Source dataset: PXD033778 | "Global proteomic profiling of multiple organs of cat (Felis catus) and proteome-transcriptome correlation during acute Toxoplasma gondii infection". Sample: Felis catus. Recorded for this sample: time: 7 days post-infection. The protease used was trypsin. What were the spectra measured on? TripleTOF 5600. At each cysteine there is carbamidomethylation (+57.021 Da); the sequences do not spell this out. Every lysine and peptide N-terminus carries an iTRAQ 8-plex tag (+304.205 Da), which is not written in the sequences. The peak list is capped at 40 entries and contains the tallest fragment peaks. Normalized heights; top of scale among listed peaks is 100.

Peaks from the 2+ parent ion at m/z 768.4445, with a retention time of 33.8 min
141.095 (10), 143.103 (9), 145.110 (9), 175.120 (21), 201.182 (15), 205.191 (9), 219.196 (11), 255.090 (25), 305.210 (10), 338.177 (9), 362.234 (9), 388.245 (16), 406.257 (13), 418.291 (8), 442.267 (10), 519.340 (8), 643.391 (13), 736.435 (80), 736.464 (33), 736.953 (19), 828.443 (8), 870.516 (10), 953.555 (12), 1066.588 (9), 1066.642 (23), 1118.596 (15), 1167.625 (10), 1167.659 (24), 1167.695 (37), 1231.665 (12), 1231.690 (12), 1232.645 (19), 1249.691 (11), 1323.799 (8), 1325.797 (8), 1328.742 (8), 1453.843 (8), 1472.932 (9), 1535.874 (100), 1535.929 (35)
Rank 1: TLM(+15.99)NLGGLAVAR
ID confidence: fairly confident
Calculated mass: 1534.8808 Da | Explained intensity: 14% | Bond coverage: 5 of 11 | Protein: Transgelin (TAGLN2, A0ABI7XMM5) | Location: 196-207 | Stretches of unproven order: N4-L5, G6-A11
Marked peaks: y1 (175.120), y7 (643.391), y9 (870.516), b1 (406.257), b2 (519.340), y10-CH4SO (953.555), y11-CH4SO (1066.642)